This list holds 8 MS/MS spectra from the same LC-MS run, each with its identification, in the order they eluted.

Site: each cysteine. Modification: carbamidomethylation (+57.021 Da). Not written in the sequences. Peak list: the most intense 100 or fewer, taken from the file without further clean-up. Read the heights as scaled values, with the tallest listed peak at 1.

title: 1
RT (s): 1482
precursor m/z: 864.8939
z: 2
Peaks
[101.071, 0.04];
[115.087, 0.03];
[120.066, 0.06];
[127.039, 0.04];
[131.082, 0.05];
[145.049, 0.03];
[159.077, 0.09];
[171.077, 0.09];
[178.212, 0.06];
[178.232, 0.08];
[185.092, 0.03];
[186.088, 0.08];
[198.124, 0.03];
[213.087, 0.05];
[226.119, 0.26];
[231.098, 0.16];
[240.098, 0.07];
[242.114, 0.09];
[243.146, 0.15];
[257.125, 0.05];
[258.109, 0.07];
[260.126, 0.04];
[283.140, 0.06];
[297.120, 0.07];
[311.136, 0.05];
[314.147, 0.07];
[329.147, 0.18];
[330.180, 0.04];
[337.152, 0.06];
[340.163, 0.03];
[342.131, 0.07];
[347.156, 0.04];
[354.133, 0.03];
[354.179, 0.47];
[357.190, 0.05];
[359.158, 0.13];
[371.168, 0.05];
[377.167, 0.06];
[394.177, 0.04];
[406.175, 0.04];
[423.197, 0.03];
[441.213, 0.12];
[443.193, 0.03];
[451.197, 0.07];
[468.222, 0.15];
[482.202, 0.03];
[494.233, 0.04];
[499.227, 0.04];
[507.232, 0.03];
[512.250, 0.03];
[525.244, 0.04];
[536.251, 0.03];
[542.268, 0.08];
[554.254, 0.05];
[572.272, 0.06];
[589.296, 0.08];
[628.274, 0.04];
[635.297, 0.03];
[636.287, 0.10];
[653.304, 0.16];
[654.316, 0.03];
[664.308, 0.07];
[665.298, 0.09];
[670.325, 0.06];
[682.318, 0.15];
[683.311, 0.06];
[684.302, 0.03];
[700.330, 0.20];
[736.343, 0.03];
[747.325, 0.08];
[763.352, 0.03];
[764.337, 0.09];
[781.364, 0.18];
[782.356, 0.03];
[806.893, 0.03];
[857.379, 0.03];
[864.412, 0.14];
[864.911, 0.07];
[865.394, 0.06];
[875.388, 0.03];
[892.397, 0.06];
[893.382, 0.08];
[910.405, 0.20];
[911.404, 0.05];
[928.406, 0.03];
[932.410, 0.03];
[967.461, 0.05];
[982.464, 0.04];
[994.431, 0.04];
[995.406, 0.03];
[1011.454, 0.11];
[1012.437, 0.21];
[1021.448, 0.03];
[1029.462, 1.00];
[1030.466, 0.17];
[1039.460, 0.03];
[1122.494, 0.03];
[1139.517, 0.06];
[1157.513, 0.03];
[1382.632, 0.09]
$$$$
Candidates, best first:
- SATSPQQPGQGQGQQET (confidence 99%)
Peak annotations:
imm(Q)	101.071
y1	120.066
a2	131.082
b2	159.077
internal-SP	185.092
internal-GQ	186.088
internal-PQ-CO	198.124
internal-PQ	226.119
y2-H2O	231.098
internal-QE-H2O	240.098
b3-H2O	242.114
internal-QQ	257.125
internal-QE	258.109
b3	260.126
internal-QPG	283.140
internal-QGQ	314.147
b4-H2O	329.147
internal-PGQG	340.163
b4	347.156
internal-PQQ	354.179
y3-H2O	359.158
internal-GQGQ	371.168
y3	377.167
internal-SPQQ	441.213
internal-PGQGQ	468.222
internal-PGQGQG	525.244
b6-H2O	554.254
b6	572.272
b7-H2O	682.318
b7	700.330
y7	747.325
y8-H2O	857.379
y8	875.388
y9	932.410
b10	982.464
y10-H2O	1011.454
y10-NH3	1012.437
y10	1029.462
y10 13C	1030.466
y11-H2O	1139.517
y11	1157.513
y13	1382.632

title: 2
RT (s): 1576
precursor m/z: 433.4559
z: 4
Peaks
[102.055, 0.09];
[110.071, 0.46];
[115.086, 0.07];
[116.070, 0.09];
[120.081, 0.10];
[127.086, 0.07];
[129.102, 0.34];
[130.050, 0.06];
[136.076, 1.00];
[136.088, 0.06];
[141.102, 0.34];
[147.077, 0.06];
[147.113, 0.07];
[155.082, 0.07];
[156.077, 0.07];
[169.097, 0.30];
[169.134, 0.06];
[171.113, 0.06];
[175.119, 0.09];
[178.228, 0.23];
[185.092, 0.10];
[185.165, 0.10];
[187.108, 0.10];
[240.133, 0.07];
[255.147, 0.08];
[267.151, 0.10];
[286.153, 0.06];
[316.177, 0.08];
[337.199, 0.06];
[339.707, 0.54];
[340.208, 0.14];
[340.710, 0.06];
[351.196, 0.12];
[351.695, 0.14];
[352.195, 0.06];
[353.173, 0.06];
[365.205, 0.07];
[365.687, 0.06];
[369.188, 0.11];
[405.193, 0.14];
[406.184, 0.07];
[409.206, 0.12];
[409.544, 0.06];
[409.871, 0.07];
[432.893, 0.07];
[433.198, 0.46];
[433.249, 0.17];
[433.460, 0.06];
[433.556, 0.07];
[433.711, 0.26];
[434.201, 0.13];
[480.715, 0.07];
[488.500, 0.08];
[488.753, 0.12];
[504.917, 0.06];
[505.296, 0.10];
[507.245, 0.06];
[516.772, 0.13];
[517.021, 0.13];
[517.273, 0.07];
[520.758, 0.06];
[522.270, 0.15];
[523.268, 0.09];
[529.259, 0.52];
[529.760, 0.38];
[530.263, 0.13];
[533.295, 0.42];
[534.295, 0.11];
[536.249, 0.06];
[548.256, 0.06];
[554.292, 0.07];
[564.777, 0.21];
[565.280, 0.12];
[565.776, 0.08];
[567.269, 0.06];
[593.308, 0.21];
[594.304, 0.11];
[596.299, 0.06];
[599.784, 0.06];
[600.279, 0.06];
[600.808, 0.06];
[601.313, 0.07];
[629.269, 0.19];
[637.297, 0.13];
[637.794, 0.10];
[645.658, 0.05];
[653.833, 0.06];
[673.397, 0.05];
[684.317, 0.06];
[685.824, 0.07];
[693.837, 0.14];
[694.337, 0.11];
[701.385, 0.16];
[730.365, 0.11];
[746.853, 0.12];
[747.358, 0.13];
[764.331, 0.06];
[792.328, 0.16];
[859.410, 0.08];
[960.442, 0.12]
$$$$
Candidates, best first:
- RHAPAPAYGGGRDEGYG (confidence 90%)
Peak annotations:
imm(E)	102.055
imm(H)	110.071
imm(Y)	136.076
internal-APA	240.133
b5++	267.151
b7++	351.196
b3	365.205
a5	505.296
b5	533.295
b5 13C	534.295
b7	701.385
b15++	746.853
b15++ 13C	747.358
y8-H2O	792.328

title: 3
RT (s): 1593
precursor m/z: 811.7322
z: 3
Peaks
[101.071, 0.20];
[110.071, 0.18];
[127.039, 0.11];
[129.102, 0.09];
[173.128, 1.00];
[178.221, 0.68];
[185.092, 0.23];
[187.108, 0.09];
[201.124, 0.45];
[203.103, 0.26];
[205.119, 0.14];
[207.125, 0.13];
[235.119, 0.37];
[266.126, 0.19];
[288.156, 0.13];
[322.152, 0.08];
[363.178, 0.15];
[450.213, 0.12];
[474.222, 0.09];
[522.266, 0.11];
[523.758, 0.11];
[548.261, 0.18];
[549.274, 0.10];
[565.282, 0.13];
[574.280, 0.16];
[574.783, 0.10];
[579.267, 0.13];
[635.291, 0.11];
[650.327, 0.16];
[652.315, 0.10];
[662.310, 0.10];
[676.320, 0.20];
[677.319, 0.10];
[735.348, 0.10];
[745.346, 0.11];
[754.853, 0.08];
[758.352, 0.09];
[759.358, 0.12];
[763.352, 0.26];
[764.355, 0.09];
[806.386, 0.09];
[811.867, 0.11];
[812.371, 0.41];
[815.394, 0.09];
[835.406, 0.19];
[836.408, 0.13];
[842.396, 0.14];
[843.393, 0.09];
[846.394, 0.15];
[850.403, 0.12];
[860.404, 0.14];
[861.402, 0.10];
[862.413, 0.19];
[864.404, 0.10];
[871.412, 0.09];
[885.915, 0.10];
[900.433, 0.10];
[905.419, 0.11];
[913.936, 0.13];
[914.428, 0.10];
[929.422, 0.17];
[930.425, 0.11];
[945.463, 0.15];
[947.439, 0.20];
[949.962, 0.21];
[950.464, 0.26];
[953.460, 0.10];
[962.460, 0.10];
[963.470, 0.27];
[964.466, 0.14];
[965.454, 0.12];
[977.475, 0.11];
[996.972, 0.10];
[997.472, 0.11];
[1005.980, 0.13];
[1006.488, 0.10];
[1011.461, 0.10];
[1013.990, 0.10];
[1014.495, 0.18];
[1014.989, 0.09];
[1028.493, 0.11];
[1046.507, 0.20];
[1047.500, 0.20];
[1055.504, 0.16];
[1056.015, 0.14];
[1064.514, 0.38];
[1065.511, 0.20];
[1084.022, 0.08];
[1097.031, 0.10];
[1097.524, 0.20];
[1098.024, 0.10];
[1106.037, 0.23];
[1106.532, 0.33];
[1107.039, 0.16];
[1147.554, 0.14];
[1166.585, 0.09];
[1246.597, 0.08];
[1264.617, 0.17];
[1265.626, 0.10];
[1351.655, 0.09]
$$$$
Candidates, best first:
- TVSPHQGQQTTVSPHQGQQTTVS (confidence 99%)
Peak annotations:
imm(Q)	101.071
imm(H)	110.071
a2	173.128
y2-H2O	187.108
b2	201.124
y2	205.119
b3	288.156
internal-SPH	322.152
internal-PHQ	363.178
internal-SPHQ	450.213
b5	522.266
b10-H2O++	523.758
internal-PHQGQ	548.261
b11-H2O++	574.280
b11-H2O++ 13C	574.783
b6	650.327
internal-PHQGQQ	676.320
internal-PHQGQQ 13C	677.319
b8	835.406
b8 13C	836.408
b9-H2O	945.463
b18++	949.962
b18++ 13C	950.464
b9	963.470
b9 13C	964.466
b19++	1013.990
b19++ 13C	1014.495
b19++ 13C2	1014.989
b10-H2O	1046.507
b20-H2O++	1055.504
b10	1064.514
b10 13C	1065.511
b21-H2O++	1106.037
b21-H2O++ 13C	1106.532
b21-H2O++ 13C2	1107.039
b11-H2O	1147.554
y22++	1166.585
b12	1264.617
b12 13C	1265.626
b13	1351.655

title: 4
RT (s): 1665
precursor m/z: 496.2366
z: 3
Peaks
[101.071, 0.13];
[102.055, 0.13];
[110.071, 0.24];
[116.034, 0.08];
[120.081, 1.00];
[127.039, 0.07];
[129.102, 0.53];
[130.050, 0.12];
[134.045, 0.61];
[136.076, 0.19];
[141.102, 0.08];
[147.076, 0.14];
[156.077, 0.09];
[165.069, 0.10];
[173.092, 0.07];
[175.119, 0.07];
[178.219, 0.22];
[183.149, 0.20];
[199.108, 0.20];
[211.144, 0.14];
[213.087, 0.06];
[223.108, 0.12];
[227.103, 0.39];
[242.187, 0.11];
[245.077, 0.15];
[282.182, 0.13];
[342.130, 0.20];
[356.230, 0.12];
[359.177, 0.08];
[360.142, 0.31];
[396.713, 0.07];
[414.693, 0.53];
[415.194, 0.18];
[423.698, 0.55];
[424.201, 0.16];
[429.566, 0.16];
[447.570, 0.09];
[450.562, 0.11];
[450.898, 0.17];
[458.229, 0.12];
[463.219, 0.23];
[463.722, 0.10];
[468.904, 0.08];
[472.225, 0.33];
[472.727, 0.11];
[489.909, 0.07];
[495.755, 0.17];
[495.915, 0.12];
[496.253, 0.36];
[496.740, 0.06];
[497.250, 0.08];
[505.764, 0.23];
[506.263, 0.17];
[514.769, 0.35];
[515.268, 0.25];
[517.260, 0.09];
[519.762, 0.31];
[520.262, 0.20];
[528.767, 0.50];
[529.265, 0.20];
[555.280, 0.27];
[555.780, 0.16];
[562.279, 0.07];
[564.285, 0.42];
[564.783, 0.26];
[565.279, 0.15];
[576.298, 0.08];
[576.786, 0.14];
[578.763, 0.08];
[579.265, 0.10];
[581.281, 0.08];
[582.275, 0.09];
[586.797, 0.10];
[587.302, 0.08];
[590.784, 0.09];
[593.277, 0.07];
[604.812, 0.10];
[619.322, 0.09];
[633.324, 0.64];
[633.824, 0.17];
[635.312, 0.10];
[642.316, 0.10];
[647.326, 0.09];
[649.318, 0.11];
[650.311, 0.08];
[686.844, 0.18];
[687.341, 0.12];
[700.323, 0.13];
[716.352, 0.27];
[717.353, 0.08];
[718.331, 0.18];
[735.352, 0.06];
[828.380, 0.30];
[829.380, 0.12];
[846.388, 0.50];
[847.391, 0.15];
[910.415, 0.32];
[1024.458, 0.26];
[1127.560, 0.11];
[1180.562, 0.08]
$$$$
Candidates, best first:
- ETAAHAHQPLAPED (confidence 99%)
Peak annotations:
imm(Q)	101.071
a1	102.055
imm(H)	110.071
y1-H2O	116.034
y1	134.045
b2-H2O	213.087
y2-H2O	245.077
internal-PLA	282.182
y3-H2O	342.130
y3	360.142
b8-H2O++	414.693
b8-H2O++ 13C	415.194
b8++	423.698
b8++ 13C	424.201
b9-H2O++	463.219
b9-H2O++ 13C	463.722
b9++	472.225
b9++ 13C	472.727
b10-H2O++	519.762
b10-H2O++ 13C	520.262
b10++	528.767
b10++ 13C	529.265
b11-H2O++	555.280
b11-H2O++ 13C	555.780
b11++	564.285
b11++ 13C	564.783
b7-H2O	700.323
b7	718.331
b8-H2O	828.380
b8-H2O 13C	829.380
b8	846.388
b8 13C	847.391
b11	1127.560

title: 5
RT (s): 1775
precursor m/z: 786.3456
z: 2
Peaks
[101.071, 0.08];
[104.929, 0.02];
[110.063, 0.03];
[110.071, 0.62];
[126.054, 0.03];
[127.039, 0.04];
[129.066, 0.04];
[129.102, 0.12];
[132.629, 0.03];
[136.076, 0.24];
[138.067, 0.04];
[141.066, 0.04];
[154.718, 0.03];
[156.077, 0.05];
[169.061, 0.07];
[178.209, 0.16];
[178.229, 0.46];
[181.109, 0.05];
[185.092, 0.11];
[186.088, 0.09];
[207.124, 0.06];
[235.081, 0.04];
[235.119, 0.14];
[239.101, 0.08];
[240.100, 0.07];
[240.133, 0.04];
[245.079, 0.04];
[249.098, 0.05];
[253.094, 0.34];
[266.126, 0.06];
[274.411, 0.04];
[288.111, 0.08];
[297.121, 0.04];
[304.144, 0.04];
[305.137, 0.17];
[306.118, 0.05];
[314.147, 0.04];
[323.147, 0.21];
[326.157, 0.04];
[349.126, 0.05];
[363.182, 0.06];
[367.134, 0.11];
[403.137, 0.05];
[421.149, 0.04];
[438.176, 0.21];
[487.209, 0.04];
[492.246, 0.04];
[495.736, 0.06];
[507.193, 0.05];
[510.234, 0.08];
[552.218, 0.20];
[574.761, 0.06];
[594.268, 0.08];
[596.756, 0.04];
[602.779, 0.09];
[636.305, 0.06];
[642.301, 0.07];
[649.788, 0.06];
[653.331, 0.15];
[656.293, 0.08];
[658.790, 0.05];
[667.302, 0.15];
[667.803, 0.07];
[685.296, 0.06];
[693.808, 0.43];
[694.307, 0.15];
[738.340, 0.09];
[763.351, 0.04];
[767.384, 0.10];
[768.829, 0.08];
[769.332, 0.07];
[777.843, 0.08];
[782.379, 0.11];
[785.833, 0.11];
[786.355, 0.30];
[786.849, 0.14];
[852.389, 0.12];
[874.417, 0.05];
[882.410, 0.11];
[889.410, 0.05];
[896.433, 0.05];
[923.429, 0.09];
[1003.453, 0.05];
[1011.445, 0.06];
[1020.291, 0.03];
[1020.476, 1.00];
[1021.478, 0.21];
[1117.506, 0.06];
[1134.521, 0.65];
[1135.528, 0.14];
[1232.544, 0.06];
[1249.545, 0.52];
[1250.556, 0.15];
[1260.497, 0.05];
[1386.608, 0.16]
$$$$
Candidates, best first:
- GQHDNPANRVDEYG (confidence 99%)
Peak annotations:
imm(Q)	101.071
imm(H)	110.071
imm(Y)	136.076
b2-NH3	169.061
b2	186.088
y2	239.101
internal-DE	245.079
internal-HD	253.094
internal-QH	266.126
b3-H2O	305.137
b3-NH3	306.118
b3	323.147
internal-HDN	367.134
b4-NH3	421.149
b4	438.176
b9-NH3++	487.209
b9++	495.736
b5	552.218
b11-NH3++	594.268
b11++	602.779
b12-NH3++	658.790
b12++	667.302
b12++ 13C	667.803
y12-NH3++	685.296
y12++	693.808
y12++ 13C	694.307
y6	738.340
precursor-NH3++	777.843
y7	852.389
y8	923.429
y9-NH3	1003.453
y9	1020.476
y9 13C	1021.478
y10-NH3	1117.506
y10	1134.521
y10 13C	1135.528
y11	1249.545
y11 13C	1250.556
y12	1386.608

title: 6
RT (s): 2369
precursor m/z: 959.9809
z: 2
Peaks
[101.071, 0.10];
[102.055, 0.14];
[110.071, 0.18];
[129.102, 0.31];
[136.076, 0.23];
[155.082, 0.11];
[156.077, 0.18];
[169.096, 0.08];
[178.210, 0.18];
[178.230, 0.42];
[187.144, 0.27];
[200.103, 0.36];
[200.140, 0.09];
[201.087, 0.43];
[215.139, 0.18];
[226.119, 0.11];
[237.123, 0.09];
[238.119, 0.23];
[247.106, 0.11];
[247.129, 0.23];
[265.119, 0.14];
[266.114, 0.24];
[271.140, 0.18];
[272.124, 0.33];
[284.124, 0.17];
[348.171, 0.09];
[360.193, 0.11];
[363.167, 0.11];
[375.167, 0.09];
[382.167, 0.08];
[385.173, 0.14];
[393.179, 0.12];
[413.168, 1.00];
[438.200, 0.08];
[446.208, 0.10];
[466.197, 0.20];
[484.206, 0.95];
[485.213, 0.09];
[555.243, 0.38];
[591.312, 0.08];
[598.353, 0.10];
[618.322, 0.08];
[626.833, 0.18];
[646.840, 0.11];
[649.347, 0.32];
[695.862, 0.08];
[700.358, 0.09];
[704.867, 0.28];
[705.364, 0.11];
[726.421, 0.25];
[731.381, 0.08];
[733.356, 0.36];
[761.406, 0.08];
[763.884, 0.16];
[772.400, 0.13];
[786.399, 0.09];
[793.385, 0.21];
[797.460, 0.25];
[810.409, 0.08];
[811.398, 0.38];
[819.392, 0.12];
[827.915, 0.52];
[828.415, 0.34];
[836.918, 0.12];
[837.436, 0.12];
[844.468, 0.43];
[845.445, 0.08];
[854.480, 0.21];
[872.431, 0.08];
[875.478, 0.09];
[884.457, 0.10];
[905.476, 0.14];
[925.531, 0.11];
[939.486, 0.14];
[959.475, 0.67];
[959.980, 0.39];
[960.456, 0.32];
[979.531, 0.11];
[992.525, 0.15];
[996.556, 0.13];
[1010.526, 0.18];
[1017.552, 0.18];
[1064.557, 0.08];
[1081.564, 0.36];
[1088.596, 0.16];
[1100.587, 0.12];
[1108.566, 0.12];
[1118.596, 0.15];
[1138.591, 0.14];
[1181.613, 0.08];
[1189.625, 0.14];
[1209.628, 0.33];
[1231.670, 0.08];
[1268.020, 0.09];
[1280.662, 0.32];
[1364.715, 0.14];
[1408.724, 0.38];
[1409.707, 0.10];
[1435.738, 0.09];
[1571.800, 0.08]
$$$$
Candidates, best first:
- (pyro)-QTAEAAKQKAAGAAQYTID (confidence 99%)
Peak annotations:
imm(Q)	101.071
imm(E)	102.055
imm(Y)	136.076
internal-TI-CO	187.144
internal-AQ	200.103
internal-AK	200.140
internal-AE	201.087
internal-TI	215.139
internal-YT-CO	237.123
y2	247.129
internal-YT	265.119
b3-H2O	266.114
internal-AAQ	271.140
internal-AEA	272.124
b3	284.124
internal-AQY	363.167
internal-QYT-H2O	375.167
a4	385.173
internal-QYT	393.179
b4	413.168
b5-H2O	466.197
b5	484.206
b5 13C	485.213
b6	555.243
b15-H2O++	695.862
b15++	704.867
b15++ 13C	705.364
b16++	786.399
b8-H2O	793.385
b8	811.398
b17-H2O++	827.915
b17-H2O++ 13C	828.415
b17++	836.918
b18-H2O++	884.457
b9	939.486
precursor++	959.980
b10-H2O	992.525
b10	1010.526
b11	1081.564
y11	1108.566
b12	1138.591
b13	1209.628
b14	1280.662
y13	1364.715
b15	1408.724
y14	1435.738
b16	1571.800

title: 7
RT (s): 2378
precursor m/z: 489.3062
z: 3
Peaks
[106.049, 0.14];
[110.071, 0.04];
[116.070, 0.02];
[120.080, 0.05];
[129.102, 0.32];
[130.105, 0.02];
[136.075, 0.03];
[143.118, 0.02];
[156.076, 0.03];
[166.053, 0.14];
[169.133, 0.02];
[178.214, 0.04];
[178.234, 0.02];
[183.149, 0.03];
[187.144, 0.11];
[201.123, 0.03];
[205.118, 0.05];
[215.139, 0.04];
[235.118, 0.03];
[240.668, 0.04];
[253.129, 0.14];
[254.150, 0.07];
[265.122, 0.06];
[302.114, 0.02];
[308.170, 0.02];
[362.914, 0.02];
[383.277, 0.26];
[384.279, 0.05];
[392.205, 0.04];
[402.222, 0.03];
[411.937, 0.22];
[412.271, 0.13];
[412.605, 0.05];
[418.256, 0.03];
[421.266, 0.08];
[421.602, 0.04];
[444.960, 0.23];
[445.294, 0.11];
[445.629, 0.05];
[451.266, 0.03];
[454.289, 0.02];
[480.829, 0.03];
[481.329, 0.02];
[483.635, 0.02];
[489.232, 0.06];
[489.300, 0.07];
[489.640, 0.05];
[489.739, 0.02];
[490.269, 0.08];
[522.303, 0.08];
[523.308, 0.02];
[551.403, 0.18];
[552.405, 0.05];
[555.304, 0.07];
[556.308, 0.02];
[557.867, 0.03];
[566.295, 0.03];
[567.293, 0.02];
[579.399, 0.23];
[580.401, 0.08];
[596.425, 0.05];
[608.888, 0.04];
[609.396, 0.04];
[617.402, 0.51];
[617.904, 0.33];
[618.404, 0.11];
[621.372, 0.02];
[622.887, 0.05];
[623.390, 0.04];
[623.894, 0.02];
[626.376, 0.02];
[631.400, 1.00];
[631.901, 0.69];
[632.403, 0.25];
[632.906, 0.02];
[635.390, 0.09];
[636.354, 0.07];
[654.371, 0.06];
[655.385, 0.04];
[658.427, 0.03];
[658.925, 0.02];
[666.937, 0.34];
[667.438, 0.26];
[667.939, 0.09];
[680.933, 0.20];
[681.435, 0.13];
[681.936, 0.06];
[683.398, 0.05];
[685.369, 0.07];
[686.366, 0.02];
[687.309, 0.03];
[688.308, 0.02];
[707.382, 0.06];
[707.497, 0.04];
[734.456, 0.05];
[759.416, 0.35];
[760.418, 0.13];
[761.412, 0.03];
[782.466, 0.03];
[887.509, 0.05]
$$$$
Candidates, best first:
- RILPVKPRGPFVS (confidence 99%)
Peak annotations:
y1	106.049
imm(F)	120.080
y2	205.118
b4++	240.668
b3	383.277
b3 13C	384.279
b8++	480.829
internal-VKPR	481.329
precursor-NH3+++	483.635
a5	551.403
a5 13C	552.405
internal-PRGPF	555.304
internal-PRGPF 13C	556.308
b10++	557.867
b5	579.399
b5 13C	580.401
b11-NH3++	622.887
b11-NH3++ 13C	623.390
b11-NH3++ 13C2	623.894
b11++	631.400
b11++ 13C	631.901
b11++ 13C2	632.403
b11++ 13C3	632.906
internal-PRGPFV	654.371
b12++	680.933
b12++ 13C	681.435
b12++ 13C2	681.936
b6	707.497
y7	759.416
y7 13C	760.418
y8	887.509

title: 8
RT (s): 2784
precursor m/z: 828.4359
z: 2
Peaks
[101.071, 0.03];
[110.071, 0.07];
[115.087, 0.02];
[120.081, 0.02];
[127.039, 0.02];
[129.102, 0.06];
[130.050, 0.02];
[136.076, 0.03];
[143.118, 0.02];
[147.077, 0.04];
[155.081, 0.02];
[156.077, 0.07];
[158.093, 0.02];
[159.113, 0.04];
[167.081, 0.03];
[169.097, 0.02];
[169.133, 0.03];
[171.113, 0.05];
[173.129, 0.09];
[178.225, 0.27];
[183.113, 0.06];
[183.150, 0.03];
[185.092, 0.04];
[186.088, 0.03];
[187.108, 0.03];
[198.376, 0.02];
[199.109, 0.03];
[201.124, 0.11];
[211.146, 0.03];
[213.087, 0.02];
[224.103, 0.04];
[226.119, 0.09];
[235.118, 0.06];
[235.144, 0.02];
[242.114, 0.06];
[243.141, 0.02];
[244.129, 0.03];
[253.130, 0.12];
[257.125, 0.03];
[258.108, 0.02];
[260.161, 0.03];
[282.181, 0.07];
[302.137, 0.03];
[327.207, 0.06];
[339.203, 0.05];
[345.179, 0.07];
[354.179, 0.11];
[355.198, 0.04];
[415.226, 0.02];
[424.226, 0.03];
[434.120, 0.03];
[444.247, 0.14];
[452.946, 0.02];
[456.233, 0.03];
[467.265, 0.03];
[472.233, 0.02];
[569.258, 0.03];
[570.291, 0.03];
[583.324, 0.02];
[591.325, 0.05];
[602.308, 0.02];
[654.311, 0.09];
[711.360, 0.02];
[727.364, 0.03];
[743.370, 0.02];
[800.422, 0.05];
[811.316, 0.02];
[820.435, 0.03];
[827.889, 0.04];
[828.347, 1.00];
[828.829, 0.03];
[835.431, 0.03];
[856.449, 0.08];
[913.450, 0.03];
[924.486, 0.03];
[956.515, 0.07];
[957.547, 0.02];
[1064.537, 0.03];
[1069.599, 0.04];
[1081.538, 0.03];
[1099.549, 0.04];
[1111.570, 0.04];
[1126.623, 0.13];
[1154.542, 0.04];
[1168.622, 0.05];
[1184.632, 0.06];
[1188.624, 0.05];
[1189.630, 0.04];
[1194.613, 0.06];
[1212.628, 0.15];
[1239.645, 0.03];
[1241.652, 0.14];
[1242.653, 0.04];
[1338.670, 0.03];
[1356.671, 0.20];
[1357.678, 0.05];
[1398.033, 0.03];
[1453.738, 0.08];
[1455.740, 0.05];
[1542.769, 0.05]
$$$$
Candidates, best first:
- ISVDDGIRPGTTPSGLA (confidence 99%)
Peak annotations:
a2	173.129
b2-H2O	183.113
b2	201.124
internal-PSG-H2O	224.103
internal-PSG	242.114
y3	260.161
b3-H2O	282.181
internal-SVD	302.137
internal-PSGL	355.198
b4	415.226
y5	444.247
b6-H2O	569.258
b15++	727.364
y9	800.422
b8	856.449
y10	956.515
y11	1069.599
b11	1111.570
y12	1126.623
a12	1184.632
b12-H2O	1194.613
b12	1212.628
y13	1241.652
y13 13C	1242.653
y14-H2O	1338.670
y14	1356.671
y14 13C	1357.678
b15	1453.738
y15	1455.740
y16	1542.769

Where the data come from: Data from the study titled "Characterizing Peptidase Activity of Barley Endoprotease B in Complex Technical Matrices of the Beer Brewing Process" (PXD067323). Species listed for the study: Hordeum vulgare subsp. vulgare and Komagataella phaffii. Protease digestion: not performed. Spectra were acquired by HCD fragmentation; the instrument was Orbitrap Fusion Lumos.